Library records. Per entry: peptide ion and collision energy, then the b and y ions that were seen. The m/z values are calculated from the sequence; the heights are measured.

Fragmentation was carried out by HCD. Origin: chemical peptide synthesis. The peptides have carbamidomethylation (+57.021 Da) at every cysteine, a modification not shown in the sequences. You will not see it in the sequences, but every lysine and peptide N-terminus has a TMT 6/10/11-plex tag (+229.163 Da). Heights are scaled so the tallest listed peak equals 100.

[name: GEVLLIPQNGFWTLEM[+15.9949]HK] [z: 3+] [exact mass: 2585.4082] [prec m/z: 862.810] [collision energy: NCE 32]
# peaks
mass_to_charge=257.171; rel=3; id=y2(2+) / mass_to_charge=330.689; rel=5; id=y3(2+) / mass_to_charge=376.276; rel=24; id=y1 / mass_to_charge=416.234; rel=3; id=b2 / mass_to_charge=451.752; rel=5; id=y5(2+) / mass_to_charge=502.276; rel=5; id=y6(2+) / mass_to_charge=513.335; rel=19; id=y2 / mass_to_charge=515.303; rel=8; id=b3 /
mass_to_charge=595.315; rel=5; id=y7(2+) / mass_to_charge=628.387; rel=24; id=b4 / mass_to_charge=660.370; rel=8; id=y3 / mass_to_charge=697.360; rel=3; id=y9(2+) / mass_to_charge=741.471; rel=62; id=b5 / mass_to_charge=754.382; rel=3; id=y10(2+) / mass_to_charge=789.413; rel=8; id=y4 / mass_to_charge=854.555; rel=100; id=b6 /
mass_to_charge=866.938; rel=16; id=y12(2+) / mass_to_charge=902.497; rel=11; id=y5 / mass_to_charge=1003.544; rel=11; id=y6 / mass_to_charge=1189.624; rel=8; id=y7 / mass_to_charge=1397.799; rel=5; id=b11 / mass_to_charge=1732.868; rel=3; id=y12

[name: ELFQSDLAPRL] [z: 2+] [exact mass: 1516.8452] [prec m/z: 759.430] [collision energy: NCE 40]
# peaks
mass_to_charge=132.102; rel=4; id=y1 / mass_to_charge=288.203; rel=4; id=y2 / mass_to_charge=359.213; rel=87; id=b1 / mass_to_charge=385.256; rel=24; id=y3 / mass_to_charge=456.293; rel=82; id=y4 / mass_to_charge=472.297; rel=61; id=b2 / mass_to_charge=569.377; rel=100; id=y5 / mass_to_charge=619.365; rel=44; id=b3 /
mass_to_charge=693.883; rel=6; id=b10(2+) / mass_to_charge=747.424; rel=19; id=b4 / mass_to_charge=771.436; rel=8; id=y7 / mass_to_charge=834.456; rel=8; id=b5 / mass_to_charge=899.495; rel=4; id=y8 / mass_to_charge=949.483; rel=91; id=b6 / mass_to_charge=1046.563; rel=20; id=y9 / mass_to_charge=1062.567; rel=14; id=b7 /
mass_to_charge=1133.604; rel=7; id=b8 / mass_to_charge=1159.647; rel=15; id=y10 / mass_to_charge=1230.657; rel=4; id=b9

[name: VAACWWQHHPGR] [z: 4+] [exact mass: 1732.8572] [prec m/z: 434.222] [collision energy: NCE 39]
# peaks
mass_to_charge=165.100; rel=4; id=y3(2+) / mass_to_charge=175.119; rel=26; id=y1 / mass_to_charge=232.140; rel=9; id=y2 / mass_to_charge=233.630; rel=8; id=y4(2+) / mass_to_charge=302.159; rel=13; id=y5(2+) / mass_to_charge=329.193; rel=92; id=y3 / mass_to_charge=329.239; rel=51; id=b1 / mass_to_charge=400.276; rel=100; id=b2 /
mass_to_charge=459.228; rel=6; id=y7(2+) / mass_to_charge=466.252; rel=42; id=y4 / mass_to_charge=471.313; rel=74; id=b3 / mass_to_charge=552.268; rel=2; id=y8(2+) / mass_to_charge=603.311; rel=30; id=y5 / mass_to_charge=631.344; rel=22; id=b4 / mass_to_charge=731.370; rel=11; id=y6 / mass_to_charge=817.423; rel=3; id=b5 /
mass_to_charge=917.449; rel=3; id=y7

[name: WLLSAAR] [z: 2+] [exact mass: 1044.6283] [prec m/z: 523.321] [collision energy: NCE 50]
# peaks
mass_to_charge=175.119; rel=100; id=y1 / mass_to_charge=246.156; rel=10; id=y2 / mass_to_charge=317.193; rel=8; id=y3 / mass_to_charge=404.225; rel=12; id=y4 / mass_to_charge=416.250; rel=79; id=b1 / mass_to_charge=517.309; rel=9; id=y5 / mass_to_charge=529.334; rel=74; id=b2 / mass_to_charge=630.393; rel=10; id=y6 /
mass_to_charge=642.418; rel=29; id=b3 / mass_to_charge=729.450; rel=17; id=b4

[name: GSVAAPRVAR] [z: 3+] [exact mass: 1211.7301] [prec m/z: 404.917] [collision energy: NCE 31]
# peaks
mass_to_charge=175.119; rel=68; id=y1 / mass_to_charge=246.156; rel=3; id=y2 / mass_to_charge=299.693; rel=13; id=y5(2+) / mass_to_charge=345.224; rel=11; id=y3 / mass_to_charge=370.730; rel=7; id=y7(2+) / mass_to_charge=374.224; rel=23; id=b2 / mass_to_charge=420.264; rel=5; id=y8(2+) / mass_to_charge=434.764; rel=12; id=b7(2+) /
mass_to_charge=463.780; rel=9; id=y9(2+) / mass_to_charge=473.292; rel=71; id=b3 / mass_to_charge=484.298; rel=19; id=b8(2+) / mass_to_charge=519.817; rel=21; id=b9(2+) / mass_to_charge=544.329; rel=100; id=b4 / mass_to_charge=598.378; rel=6; id=y5 / mass_to_charge=615.366; rel=34; id=b5 / mass_to_charge=740.453; rel=5; id=y7

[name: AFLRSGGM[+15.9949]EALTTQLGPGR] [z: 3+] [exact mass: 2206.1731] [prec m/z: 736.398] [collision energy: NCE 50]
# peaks
mass_to_charge=165.100; rel=2; id=y3(2+) / mass_to_charge=175.119; rel=74; id=y1 / mass_to_charge=232.140; rel=6; id=y2 / mass_to_charge=301.207; rel=72; id=b1 / mass_to_charge=329.193; rel=25; id=y3 / mass_to_charge=359.234; rel=12; id=b4(2+) / mass_to_charge=386.215; rel=48; id=y4 / mass_to_charge=448.276; rel=100; id=b2 /
mass_to_charge=459.772; rel=7; id=b7(2+) / mass_to_charge=499.299; rel=26; id=y5 / mass_to_charge=533.289; rel=3; id=b8(2+) / mass_to_charge=561.360; rel=56; id=b3 / mass_to_charge=597.811; rel=7; id=b9(2+) / mass_to_charge=627.357; rel=15; id=y6 / mass_to_charge=633.329; rel=5; id=b10(2+) / mass_to_charge=717.461; rel=4; id=b4 /
mass_to_charge=728.405; rel=36; id=y7 / mass_to_charge=829.453; rel=21; id=y8 / mass_to_charge=942.537; rel=10; id=y9 / mass_to_charge=1013.574; rel=13; id=y10 / mass_to_charge=1142.616; rel=7; id=y11

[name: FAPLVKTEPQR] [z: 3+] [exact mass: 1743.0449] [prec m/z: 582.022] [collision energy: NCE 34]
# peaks
mass_to_charge=175.119; rel=38; id=y1 / mass_to_charge=377.239; rel=25; id=b1 / mass_to_charge=400.230; rel=75; id=y3 / mass_to_charge=448.276; rel=38; id=b2 / mass_to_charge=557.873; rel=25; id=b6(2+) / mass_to_charge=608.397; rel=12; id=b7(2+) / mass_to_charge=648.896; rel=50; id=y9(2+) / mass_to_charge=672.918; rel=100; id=b8(2+) /
mass_to_charge=684.414; rel=25; id=y10(2+) / mass_to_charge=785.474; rel=25; id=b10(2+)

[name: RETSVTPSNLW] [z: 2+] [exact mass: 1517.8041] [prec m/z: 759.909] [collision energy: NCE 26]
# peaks
mass_to_charge=205.097; rel=6; id=y1 / mass_to_charge=318.181; rel=6; id=y2 / mass_to_charge=452.258; rel=6; id=b6(2+) / mass_to_charge=544.301; rel=11; id=b8(2+) / mass_to_charge=601.322; rel=94; id=b9(2+) / mass_to_charge=616.309; rel=17; id=y5 / mass_to_charge=657.864; rel=100; id=b10(2+) / mass_to_charge=717.357; rel=6; id=y6 /
mass_to_charge=802.462; rel=11; id=b5 / mass_to_charge=903.510; rel=28; id=b6 / mass_to_charge=1201.637; rel=17; id=b9 / mass_to_charge=1314.721; rel=6; id=b10